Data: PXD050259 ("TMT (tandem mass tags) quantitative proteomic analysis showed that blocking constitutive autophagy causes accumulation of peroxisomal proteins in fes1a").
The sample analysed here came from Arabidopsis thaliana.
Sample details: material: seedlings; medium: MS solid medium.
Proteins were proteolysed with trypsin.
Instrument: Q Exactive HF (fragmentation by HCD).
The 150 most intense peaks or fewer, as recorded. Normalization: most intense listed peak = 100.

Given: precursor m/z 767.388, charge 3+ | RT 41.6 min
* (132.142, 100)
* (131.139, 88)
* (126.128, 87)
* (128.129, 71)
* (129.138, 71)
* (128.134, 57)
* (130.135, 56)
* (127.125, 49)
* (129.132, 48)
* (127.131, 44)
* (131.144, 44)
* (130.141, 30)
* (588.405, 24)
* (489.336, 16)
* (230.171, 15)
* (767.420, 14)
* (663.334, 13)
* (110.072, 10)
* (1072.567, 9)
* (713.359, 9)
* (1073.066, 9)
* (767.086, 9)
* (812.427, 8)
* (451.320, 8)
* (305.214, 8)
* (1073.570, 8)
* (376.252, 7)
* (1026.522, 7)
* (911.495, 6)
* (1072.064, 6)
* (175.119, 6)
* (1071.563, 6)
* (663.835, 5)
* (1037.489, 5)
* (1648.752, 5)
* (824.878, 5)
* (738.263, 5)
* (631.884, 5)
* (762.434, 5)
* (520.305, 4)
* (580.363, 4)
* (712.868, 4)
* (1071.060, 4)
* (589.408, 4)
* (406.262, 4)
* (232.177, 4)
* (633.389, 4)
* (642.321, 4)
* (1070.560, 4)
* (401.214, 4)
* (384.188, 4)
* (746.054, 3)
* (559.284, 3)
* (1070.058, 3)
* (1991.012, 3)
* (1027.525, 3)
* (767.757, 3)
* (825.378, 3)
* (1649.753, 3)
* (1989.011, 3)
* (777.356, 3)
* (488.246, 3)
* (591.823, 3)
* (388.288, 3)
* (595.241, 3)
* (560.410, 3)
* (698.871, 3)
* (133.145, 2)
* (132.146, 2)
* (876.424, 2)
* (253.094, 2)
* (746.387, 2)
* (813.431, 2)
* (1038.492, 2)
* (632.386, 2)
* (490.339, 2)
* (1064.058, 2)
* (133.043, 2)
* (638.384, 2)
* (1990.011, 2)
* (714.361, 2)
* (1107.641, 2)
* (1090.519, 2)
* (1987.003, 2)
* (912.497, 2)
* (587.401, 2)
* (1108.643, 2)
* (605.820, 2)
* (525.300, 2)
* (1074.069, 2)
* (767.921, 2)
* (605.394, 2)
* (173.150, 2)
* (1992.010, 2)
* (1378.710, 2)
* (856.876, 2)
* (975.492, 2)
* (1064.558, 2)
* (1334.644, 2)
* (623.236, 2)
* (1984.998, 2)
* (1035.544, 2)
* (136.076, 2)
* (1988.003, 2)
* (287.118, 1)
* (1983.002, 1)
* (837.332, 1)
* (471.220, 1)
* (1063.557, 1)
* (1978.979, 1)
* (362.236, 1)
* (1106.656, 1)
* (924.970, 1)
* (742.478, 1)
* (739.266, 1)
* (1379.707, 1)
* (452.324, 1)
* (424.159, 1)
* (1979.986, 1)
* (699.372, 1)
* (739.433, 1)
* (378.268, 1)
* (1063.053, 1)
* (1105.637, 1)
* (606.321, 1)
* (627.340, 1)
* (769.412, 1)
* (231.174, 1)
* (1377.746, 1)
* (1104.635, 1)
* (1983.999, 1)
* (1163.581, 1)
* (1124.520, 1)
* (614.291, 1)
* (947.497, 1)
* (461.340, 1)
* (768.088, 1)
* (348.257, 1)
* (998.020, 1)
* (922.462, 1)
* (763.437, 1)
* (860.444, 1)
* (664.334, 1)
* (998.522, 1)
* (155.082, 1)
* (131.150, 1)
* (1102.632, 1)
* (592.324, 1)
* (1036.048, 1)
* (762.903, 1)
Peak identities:
175.119: y1 +R
401.214: y3 +PE
488.246: y4 +S
559.284: y5 +A
777.356: y7 +AM[+15.9949]
876.424: y8 +V
975.492: y9 +V
1090.519: y10 +D
614.291: y11^2 +H
856.876: y17^2
376.252: b1 +[+304.2071]-A
489.336: b2 +L
588.405: b3 +V
742.478: b5 +PG
605.820: b10^2
663.334: b11^2 +D
712.868: b12^2 +V
384.188: y3-NH3
471.220: y4-NH3
642.321: y6-CH4SO
713.359: y7-CH4SO
812.427: y8-CH4SO
911.495: y9-CH4SO
1026.522: y10-CH4SO
1163.581: y11-CH4SO
1334.644: y14-CH4SO
1648.752: y17-CH4SO
824.878: y17-CH4SO^2
1978.979: b18-H2O
348.257: a1
461.340: a2
560.410: a3
746.054: precursor-CH4SO^3
110.072: imm H
133.043: imm C(cam)
305.214: tag ion
126.128: reporter ion
127.125: reporter ion
127.131: reporter ion
128.129: reporter ion
128.134: reporter ion
129.132: reporter ion
129.138: reporter ion
130.135: reporter ion
130.141: reporter ion
131.139: reporter ion
131.144: reporter ion
131.150: reporter ion
132.142: reporter ion
132.146: reporter ion
133.145: reporter ion
490.339: b2+i
589.408: b3+i
606.321: b10^2+i
663.835: b11^2+i
664.334: b11^2+2i
714.361: y7-CH4SO+i
746.387: precursor-CH4SO^3+i
813.431: y8-CH4SO+i
825.378: y17-CH4SO^2+i
912.497: y9-CH4SO+i
1027.525: y10-CH4SO+i
1649.753: y17-CH4SO+i
1979.986: b18-H2O+i
Putative IDs:
  [+304.2071]-ALVPGC[+57.0215]GGGHDVVAM[+15.9949]ASPER (confidence 99%)
Formula: C90[13C]7H159N27[15N]2O31S2
Calculated mass: 2299.1374 Da
Intensity explained: 80%
Backbone bonds with an ion: 13 of 19
Order not shown by the fragments: P4-G5, C6-G9, A14-M15, P18-E19
Likely also present: [+304.2071]-TNLEC[+57.0215]DSYK[+304.2071]EK[+304.2071], charge 3, m/z 767.09; its peaks: y1 451.320, b2 520.305, y2 580.363, b3 633.389, b4 762.434, b5 922.462, b6 1037.489, b7 1124.520